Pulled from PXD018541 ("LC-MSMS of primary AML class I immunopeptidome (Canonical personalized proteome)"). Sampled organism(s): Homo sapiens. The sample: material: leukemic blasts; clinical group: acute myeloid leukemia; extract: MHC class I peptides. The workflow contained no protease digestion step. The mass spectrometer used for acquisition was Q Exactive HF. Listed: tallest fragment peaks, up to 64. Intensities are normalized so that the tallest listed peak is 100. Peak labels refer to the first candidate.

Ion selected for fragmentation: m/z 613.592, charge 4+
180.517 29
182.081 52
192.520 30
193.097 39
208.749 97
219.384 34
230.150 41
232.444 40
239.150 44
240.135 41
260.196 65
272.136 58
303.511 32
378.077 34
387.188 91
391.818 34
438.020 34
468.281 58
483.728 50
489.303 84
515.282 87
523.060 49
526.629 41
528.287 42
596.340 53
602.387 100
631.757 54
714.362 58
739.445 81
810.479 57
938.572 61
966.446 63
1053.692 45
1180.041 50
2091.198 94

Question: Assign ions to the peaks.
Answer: 260.196 = y2 +LK, 489.303 = y5 +GTA, 602.387 = y6 +L, 739.445 = y7 +H, 810.479 = y8 +A, 938.572 = y9 +K, 272.136 = b2 +RD, 528.287 = b4 +QK, 714.362 = b5 +W, 966.446 = b7 +HD, 483.728 = b7^2

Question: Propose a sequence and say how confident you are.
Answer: RDQKWHDKQYKKAHLGTALK - 99%

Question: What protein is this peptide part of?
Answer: Small ribosomal subunit protein uS12 (RPS23, P62266), residues 18 to 37.

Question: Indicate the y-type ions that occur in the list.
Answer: y2, y5, y6, y7, y8 and y9.